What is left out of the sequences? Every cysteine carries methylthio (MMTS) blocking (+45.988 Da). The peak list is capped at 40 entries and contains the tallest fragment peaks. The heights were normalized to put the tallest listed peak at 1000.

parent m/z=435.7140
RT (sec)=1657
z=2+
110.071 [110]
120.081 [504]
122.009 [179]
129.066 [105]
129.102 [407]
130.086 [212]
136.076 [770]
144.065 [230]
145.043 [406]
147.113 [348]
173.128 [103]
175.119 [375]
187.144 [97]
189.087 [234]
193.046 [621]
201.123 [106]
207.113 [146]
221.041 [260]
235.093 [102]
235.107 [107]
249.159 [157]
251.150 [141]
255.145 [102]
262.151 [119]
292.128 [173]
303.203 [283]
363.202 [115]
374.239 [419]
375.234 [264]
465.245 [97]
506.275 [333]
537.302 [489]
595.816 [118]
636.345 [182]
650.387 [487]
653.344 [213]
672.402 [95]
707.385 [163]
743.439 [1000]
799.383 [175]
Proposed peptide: ACLYAGVK
Estimated probability: 99%
Next best: none
Calculated mass: 869.4139 Da
Mass error: -0.6 ppm
Bond coverage: 6 of 7
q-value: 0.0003
Protein's organism: Homo sapiens
Observed mass: 869.413 Da
Residues whose order the peaks leave open: G6-V7
Peak identities:
y1	147.11
y3	303.20
y4	374.24
y5	537.30
y6	650.39
y7	799.38
b2	221.04
y1-H2O	129.10
y1-NH3	130.09
a2	193.05
internal-YAG	292.13
imm Y	136.08

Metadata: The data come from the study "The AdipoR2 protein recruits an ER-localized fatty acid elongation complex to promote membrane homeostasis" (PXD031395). Species listed for the study: Caenorhabditis elegans and Homo sapiens. Recorded for this sample: strain: HEK293; material: cells; genotype: HA::AdipoR2 stable expression; extract: anti-HA immunoprecipitate; method: Q Exactive HF, HCD. Digestion protease: trypsin. How were the ions fragmented? By HCD.